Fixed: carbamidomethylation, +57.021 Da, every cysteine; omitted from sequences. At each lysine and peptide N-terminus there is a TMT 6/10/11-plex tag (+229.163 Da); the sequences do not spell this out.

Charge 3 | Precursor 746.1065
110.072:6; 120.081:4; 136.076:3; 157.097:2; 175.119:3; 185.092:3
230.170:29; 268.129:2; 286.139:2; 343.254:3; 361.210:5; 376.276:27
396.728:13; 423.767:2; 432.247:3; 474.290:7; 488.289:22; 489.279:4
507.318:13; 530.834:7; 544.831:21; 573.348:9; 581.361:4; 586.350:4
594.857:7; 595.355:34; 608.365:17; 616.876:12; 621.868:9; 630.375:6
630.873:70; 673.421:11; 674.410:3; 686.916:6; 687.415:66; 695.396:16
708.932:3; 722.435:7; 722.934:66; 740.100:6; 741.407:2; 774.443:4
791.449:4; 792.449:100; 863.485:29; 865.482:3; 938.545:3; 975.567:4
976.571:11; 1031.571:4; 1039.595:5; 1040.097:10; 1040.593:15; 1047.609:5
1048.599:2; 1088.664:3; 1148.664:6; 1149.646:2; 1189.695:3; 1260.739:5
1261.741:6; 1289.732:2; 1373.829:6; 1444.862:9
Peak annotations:
* 157.097 = int. PS-CO
* 185.092 = int. PS
* 230.170 = tag ion
* 268.129 = int. PST-H2O
* 286.139 = int. PST
* 361.210 = b1
* 376.276 = y1
* 396.728 = y5++
* 423.767 = b3++
* 432.247 = y6++
* 488.289 = b4++
* 507.318 = y2
* 544.831 = b5++
* 586.350 = b6-H2O++
* 595.355 = b6++
* 608.365 = y3
* 621.868 = b7-H2O++
* 630.873 = b7++
* 687.415 = b8++
* 695.396 = y4
* 722.934 = b9++
* 740.100 = parent-H2O+++
* 774.443 = y5-H2O
* 792.449 = y5
* 863.485 = y6
* 938.545 = y13++
* 975.567 = b4
* 976.571 = y7
* 1047.609 = y8
* 1088.664 = b5
* 1148.664 = y9
* 1189.695 = b6
* 1260.739 = b7
* 1261.741 = y10
* 1373.829 = b8
* 1444.862 = b9
Interpretation: MQKEITALAPSTMK - firm
PTMs: only the fixed ones; Elemental formula: C90[13C]12H177N20[15N]3O27S2; Calculated mass: 2235.2939 Da; Intensity explained: 80%; Cleavages seen: 12 of 13; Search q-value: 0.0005; Neutral mass: 2235.298 Da; Residues whose order the peaks leave open: Q2-K3

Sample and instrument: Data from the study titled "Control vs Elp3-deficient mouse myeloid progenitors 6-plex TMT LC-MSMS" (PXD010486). The biological source of the sample is Mus musculus. Recorded for this sample: material: bone marrow myeloid progenitor cells (Lineage- Sca1- Kit+); genotypes mixed: control (Elp3 floxed) and Elp3-deficient (Elp3 floxed vav-iCre), 3 each. The protease used was trypsin. These spectra were measured on Q Exactive.